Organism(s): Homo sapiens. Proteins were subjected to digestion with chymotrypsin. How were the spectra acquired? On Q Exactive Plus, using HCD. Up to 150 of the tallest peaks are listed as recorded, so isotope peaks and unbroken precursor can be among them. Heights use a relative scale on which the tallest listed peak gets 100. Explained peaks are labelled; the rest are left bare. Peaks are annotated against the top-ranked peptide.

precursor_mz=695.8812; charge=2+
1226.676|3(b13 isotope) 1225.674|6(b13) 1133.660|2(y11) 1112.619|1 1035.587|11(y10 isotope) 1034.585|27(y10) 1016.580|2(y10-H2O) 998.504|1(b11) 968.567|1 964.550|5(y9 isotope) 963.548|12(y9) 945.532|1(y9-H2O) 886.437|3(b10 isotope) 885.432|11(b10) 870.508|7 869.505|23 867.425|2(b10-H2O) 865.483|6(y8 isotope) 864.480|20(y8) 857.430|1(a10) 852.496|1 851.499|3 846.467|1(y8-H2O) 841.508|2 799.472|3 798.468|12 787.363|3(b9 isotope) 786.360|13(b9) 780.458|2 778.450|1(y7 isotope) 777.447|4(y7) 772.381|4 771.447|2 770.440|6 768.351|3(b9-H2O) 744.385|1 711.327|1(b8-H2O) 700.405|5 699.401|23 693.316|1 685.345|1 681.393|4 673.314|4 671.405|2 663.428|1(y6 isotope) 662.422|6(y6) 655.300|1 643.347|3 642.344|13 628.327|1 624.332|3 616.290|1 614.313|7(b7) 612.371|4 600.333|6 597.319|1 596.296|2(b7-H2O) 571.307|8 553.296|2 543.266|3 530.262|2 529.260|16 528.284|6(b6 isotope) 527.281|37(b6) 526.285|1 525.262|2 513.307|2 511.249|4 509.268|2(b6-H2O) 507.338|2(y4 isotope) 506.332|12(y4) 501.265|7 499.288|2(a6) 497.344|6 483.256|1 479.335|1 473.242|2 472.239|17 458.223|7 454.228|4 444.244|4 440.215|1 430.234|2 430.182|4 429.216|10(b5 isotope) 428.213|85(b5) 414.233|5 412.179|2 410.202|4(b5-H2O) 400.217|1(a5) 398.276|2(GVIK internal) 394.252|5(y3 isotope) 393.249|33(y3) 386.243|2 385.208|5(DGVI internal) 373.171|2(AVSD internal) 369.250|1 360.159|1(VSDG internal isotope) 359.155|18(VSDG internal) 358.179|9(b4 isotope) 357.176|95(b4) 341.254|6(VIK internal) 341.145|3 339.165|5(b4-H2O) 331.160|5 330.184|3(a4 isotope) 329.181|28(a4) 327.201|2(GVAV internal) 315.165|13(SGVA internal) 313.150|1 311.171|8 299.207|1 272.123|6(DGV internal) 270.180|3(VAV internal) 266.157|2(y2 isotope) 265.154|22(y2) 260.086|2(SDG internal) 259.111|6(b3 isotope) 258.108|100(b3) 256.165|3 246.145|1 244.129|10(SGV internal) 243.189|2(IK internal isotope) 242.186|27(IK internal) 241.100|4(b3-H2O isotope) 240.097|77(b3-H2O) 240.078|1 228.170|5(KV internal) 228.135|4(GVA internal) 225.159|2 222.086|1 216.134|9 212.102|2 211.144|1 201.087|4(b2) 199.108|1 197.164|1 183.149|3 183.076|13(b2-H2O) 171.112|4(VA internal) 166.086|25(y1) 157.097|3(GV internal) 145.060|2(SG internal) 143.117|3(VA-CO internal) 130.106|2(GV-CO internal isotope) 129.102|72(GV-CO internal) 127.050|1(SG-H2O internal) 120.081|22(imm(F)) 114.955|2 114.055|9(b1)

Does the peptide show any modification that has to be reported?
Yes, this peptide carries acetylation on the N-terminus.

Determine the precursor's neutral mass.
Computed: 1389.748 Da. Method: (m/z − 1.00728) × 2.

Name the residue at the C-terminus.
F (phenylalanine).

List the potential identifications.
[Acetyl]-ASGVAVSDGVIKVF (confidence 0.99)

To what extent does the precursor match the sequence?
The m/z calculates to 695.8825, so the error is -1.8 ppm.

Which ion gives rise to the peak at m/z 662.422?
m/z 662.422 is assigned as y6, that is, the last 6 residues (GVIKVF), charge 1+.

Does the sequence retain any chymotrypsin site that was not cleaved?
No missed cleavages.